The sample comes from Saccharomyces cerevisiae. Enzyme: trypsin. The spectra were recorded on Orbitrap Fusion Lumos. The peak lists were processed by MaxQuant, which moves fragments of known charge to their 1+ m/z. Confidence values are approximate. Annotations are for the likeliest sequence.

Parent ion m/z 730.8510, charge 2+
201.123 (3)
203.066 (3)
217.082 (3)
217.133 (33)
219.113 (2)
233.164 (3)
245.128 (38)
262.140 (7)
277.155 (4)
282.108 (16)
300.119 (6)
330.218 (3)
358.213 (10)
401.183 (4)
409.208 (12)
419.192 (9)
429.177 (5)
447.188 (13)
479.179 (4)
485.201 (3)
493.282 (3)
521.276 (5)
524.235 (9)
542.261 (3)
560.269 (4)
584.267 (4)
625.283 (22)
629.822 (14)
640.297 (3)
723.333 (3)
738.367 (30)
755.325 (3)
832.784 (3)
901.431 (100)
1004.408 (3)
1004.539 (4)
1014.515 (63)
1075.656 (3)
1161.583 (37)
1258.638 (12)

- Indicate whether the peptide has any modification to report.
  Nope.

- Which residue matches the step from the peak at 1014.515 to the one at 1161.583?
  That is a gap of 147.068, so it matches phenylalanine (F) (residue mass 147.068).

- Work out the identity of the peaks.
  b2	203.066
internal-TD	217.082
internal-PF-CO	217.133
internal-PF	245.128
y2	262.140
internal-IY	277.155
b3-H2O	282.108
b3	300.119
internal-PFI	358.213
y3	409.208
a4	419.192
b4-H2O	429.177
b4	447.188
internal-TDFD	479.179
internal-PFIY	521.276
y4	524.235
b5-H2O	542.261
b5	560.269
y5	625.283
y10++	629.822
b6	723.333
y6	738.367
y7	901.431
y8	1014.515
y9	1161.583
y10	1258.638

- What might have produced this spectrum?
  DSPFIYLTDFDK
Certainty: 0.99

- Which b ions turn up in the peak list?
  b2, b3, b4, b5 and b6.

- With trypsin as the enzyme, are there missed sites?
  No, none.

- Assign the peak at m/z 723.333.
  At m/z 723.333: b6, corresponding to the first 6 residues (DSPFIY), charge 1+.